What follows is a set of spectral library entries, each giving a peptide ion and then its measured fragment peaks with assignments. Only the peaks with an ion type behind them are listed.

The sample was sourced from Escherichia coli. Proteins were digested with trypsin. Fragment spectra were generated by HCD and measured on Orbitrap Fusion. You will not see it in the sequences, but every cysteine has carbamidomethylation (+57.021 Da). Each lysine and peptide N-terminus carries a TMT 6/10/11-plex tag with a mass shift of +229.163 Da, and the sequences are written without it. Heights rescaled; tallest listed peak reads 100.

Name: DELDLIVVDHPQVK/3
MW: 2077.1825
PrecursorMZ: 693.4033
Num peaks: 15
110.071 38 imm. H
200.139 24 internal QV-CO
226.118 17 internal PQ
228.134 31 internal QV
345.203 11 b1
350.734 25 y4 2+
376.282 36 y1
475.350 23 y2
603.408 16 y3
700.461 100 y4
702.356 53 b4
815.443 64 b5
928.524 53 b6
1027.591 22 b7
1241.688 42 b9
Confidence: 99%

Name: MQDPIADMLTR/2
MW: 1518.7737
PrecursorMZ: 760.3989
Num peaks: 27
158.092 3 y1-NH3
175.119 18 y1
259.140 9 y2-NH3
276.166 3 y2
333.222 11 a1
361.217 17 b1
372.224 3 y3-NH3
397.208 6 internal DPIA
461.280 3 a2
489.275 11 b2
520.291 51 y4
604.302 80 b3
701.354 7 b4
706.354 4 y6
751.391 5 p-H2O 2+
786.443 3 a5
814.438 7 b5
885.475 4 b6
898.480 3 y8-H2O
899.465 3 y8-NH3
916.490 100 y8
1000.501 36 b7
1031.517 6 y9
1131.541 11 b8
1142.548 3 y10-NH3
1159.574 7 y10
1244.625 4 b9
Confidence: 99%